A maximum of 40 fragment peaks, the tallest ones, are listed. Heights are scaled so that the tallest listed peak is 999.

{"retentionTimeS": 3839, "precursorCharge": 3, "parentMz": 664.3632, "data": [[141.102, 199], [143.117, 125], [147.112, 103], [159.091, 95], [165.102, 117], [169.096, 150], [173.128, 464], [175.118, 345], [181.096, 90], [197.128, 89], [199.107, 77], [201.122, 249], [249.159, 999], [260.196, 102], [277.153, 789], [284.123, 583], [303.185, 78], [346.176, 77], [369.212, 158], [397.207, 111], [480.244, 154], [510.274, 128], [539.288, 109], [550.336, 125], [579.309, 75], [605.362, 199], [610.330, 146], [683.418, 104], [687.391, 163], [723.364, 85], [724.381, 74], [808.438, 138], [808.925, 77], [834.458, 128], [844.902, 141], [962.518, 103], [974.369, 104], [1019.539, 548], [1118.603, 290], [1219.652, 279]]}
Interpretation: YLVPADLTVGQFHYVIR
Chance of being right: 99%
Modifications: none | Chemical formula: C95H143N23O24 | Calculated mass: 1990.0676 Da | Mass error: +0.1 ppm | Bonds covered: 11 of 16 | Source protein: Autophagy-related protein (PHATRDRAFT_50303, B7GDM5) | Residues: 49-65 | Species: Phaeodactylum tricornutum | Observed mass: 1990.068 Da
Assigned peaks: 249.16 [a2], 277.15 [b2], 284.12 [PAD internal], 1019.54 [y8], 173.13 [TV-CO internal], 175.12 [y1], 1118.60 [y9], 1219.65 [y10], 201.12 [TV internal], 141.10 [PA-CO internal], 687.39 [y5], 169.10 [PA internal], 610.33 [y10 2+], 510.27 [y8 2+], 834.46 [y6], 550.34 [y4], 397.21 [PADL internal], 539.29 [y14 3+], 962.52 [y7], 197.13 [VP internal], 724.38 [y12 2+]

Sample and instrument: Source organism: Phaeodactylum tricornutum. Recorded for this sample: material: cells. Proteolysis: trypsin. Instrument for these spectra: Q Exactive Plus.